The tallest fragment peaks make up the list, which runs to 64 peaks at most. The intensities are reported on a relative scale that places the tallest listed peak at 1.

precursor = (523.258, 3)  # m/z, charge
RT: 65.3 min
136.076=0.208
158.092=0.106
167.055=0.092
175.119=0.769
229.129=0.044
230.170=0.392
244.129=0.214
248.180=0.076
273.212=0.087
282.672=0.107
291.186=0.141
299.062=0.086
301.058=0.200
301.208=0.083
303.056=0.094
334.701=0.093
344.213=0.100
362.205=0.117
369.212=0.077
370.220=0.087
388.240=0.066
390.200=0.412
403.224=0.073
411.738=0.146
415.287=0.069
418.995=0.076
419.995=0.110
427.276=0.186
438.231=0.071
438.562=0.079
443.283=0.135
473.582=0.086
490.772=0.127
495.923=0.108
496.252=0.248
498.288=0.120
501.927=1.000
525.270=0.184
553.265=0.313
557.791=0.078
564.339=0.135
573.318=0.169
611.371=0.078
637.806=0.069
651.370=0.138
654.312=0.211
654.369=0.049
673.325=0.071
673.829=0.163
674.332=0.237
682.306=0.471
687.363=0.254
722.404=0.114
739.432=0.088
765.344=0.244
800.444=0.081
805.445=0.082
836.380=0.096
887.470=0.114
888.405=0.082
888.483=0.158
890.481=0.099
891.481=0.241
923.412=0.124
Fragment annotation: 175.119 = y1, 291.186 = y4++, 334.701 = y5++, 739.432 = y6, 370.220 = y6++, 390.200 = b1, 553.265 = b2, 682.306 = b3, 158.092 = y1-NH3, 427.276 = y3-NH3, 564.339 = y4-NH3, 282.672 = y4-NH3++, 651.370 = y5-NH3, 722.404 = y6-NH3, 765.344 = b4-CH4SO, 836.380 = b5-CH4SO, 923.412 = b6-CH4SO, 362.205 = a1, 525.270 = a2, 654.312 = a3, 501.927 = precursor-CH4SO+++, 136.076 = immonium Y, 230.170 = intact tag
Match: [TMT6plex]-C[Carbamidomethyl]YEM[Oxidation]ASHLRR (confident)
PTMs: a TMT 6/10/11-plex tag on the N-terminus, carbamidomethylation on C1 and oxidation on M4; Chemical formula: C62[13C]4H107N20[15N]O19S2; Calculated monoisotopic mass: 1566.7598 Da; Matched intensity: 55%; Bond coverage: 7 of 9; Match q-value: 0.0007; Species: Homo sapiens; Precursor neutral mass: 1566.752 Da; Residues whose order the peaks leave open: H7-R9

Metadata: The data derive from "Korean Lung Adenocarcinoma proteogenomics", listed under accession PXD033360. Derived from Homo sapiens. The sample: material: lung tissue; clinical group: never-smoker lung adenocarcinoma without EGFR or ALK alteration; extract: tryptic peptides, high-pH reversed-phase fraction, global proteome; fraction: 3. The proteins had been digested by trypsin. The peptide ions were fragmented by HCD; the mass spectrometer was Q Exactive.